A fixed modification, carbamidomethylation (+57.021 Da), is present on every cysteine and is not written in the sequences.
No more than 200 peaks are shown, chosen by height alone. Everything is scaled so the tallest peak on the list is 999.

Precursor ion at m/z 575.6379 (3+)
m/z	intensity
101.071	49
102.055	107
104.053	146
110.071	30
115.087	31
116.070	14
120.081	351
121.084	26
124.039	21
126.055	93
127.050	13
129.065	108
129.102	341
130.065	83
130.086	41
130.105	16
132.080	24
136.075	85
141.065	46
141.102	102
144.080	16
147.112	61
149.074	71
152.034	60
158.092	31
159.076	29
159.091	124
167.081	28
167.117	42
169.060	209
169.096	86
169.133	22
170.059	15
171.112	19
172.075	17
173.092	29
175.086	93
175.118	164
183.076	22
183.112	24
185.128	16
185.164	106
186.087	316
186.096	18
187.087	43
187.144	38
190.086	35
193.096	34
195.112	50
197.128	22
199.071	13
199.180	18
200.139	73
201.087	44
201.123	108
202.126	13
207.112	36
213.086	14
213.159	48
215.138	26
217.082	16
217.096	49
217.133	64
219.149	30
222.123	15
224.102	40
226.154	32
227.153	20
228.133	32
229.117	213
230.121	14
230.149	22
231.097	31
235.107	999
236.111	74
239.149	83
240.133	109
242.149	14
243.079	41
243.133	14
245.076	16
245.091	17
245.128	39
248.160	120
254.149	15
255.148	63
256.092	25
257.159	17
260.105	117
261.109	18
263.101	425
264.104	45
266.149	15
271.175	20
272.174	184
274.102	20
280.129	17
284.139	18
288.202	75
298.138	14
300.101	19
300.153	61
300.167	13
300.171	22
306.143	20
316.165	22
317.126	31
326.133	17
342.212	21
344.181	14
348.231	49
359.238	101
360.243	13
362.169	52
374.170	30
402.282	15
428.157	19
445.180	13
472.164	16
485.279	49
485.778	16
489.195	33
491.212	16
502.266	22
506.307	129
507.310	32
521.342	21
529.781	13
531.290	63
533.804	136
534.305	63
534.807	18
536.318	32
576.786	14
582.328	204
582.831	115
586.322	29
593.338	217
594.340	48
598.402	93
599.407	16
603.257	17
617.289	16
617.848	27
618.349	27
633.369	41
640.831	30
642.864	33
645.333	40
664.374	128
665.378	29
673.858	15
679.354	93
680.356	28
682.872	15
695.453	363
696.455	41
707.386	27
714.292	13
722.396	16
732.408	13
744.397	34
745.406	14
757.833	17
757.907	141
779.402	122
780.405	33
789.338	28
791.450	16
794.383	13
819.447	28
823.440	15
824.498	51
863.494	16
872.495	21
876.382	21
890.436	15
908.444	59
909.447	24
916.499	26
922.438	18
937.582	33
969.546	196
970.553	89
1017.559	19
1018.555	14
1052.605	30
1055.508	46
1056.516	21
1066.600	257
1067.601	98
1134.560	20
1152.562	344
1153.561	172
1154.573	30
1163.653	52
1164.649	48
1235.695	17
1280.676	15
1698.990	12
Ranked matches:
1. DFVEAPPPKVNPWTK (0.99)
PTMs: none
Precursor mass error: -0.9 ppm
Bond coverage: 12 of 14
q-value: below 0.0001
Protein match: La-related protein 1 (LARP1, Q6PKG0)
Position in protein: 115-129
Protein's organism: Homo sapiens
Measured neutral mass: 1723.892 Da
What each peak is: 147.11 y_1+ +K, 248.16 y_2+ +T, 531.29 y_4+ +PW, 266.15 y_4++, 645.33 y_5+ +N, 744.40 y_6+ +V, 872.50 y_7+ +K, 969.55 y_8+ +P, 485.28 y_8++, 1066.60 y_9+ +P, 533.80 y_9++, 1163.65 y_10+ +P, 582.33 y_10++, 617.85 y_11++ +A, 263.10 b_2+ +DF, 362.17 b_3+ +V, 491.21 b_4+ +E, 129.10 y_1-H2O+, 130.09 y_1-NH3+, 230.15 y_2-H2O+, 116.07 y_2-NH3++, 673.86 y_12-NH3++, 245.09 b_2-H2O+, 235.11 a_2+, 280.13 int(EAP-H2O), 298.14 int(EAP), 300.15 int(VEA), 342.21 int(KVN), 536.32 int(PPKVN), 633.37 int(PPPKVN), 722.40 int(PKVNPW), 102.06 E immonium, 120.08 F immonium, 159.09 W immonium, 121.08 F immonium 13C, 130.11 y_1-H2O+ 13C, 236.11 a_2+ 13C, 264.10 b_2+ 13C, 485.78 y_8++ 13C, 534.31 y_9++ 13C, 534.81 y_9++ 13C2, 582.83 y_10++ 13C, 618.35 y_11++ 13C, 745.41 y_6+ 13C, 970.55 y_8+ 13C, 1067.60 y_9+ 13C, 1164.65 y_10+ 13C
Probable co-eluting peptide: GQMQKPFEDASFALR (3+, m/z 575.62): 175.12 y_1+, 186.09 b_2+, 288.20 y_2+, 317.13 b_3+, 359.24 y_3+, 506.31 y_4+, 593.34 y_5+, 664.37 y_6+, 779.40 y_7+, 908.44 y_8+, 1055.51 y_9+, 1152.56 y_10+

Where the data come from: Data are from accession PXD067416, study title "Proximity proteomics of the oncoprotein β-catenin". The sample is from Homo sapiens. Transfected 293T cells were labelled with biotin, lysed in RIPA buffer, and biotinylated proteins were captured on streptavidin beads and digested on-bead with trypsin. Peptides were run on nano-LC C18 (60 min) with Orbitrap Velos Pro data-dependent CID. The proteins were cleaved with trypsin. Run on LTQ Orbitrap Velos, fragmented with HCD.